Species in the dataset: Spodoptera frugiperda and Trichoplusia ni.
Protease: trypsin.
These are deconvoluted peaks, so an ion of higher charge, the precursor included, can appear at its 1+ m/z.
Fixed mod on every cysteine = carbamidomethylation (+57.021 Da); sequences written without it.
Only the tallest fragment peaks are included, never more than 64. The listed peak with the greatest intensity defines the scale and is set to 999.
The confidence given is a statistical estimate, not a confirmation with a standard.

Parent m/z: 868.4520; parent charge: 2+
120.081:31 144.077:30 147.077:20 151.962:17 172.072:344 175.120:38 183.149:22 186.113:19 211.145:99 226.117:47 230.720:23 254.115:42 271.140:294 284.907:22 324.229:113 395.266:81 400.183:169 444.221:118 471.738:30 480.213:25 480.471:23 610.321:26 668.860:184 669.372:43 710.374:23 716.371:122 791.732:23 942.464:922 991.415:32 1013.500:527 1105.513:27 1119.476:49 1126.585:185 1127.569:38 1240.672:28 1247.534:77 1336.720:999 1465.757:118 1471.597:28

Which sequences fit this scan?
1. (carb)-QVEPLLAPEGSKPGDR | 0.85

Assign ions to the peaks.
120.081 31 ?
144.077 30 a1
147.077 20 ?
151.962 17 ?
172.072 344 b1
175.120 38 y1
183.149 22 internal PL-28
186.113 19 ?
211.145 99 internal PL
226.117 47 ?
230.720 23 ?
254.115 42 b2-17
271.140 294 b2
284.907 22 ?
324.229 113 internal PLL
395.266 81 internal PLLA
400.183 169 b3
444.221 118 y4
471.738 30 y9^2
480.213 25 b4-17
480.471 23 ?
610.321 26 b5
668.860 184 y13^2
669.372 43 ?
710.374 23 ?
716.371 122 y7
791.732 23 ?
942.464 922 y9
991.415 32 ?
1013.500 527 y10
1105.513 27 ?
1119.476 49 ?
1126.585 185 y11
1127.569 38 ?
1240.672 28 ?
1247.534 77 ?
1336.720 999 y13
1465.757 118 y14
1471.597 28 ?

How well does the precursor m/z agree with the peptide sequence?
The m/z should be 868.4523 in theory, so the error is -0.4 ppm.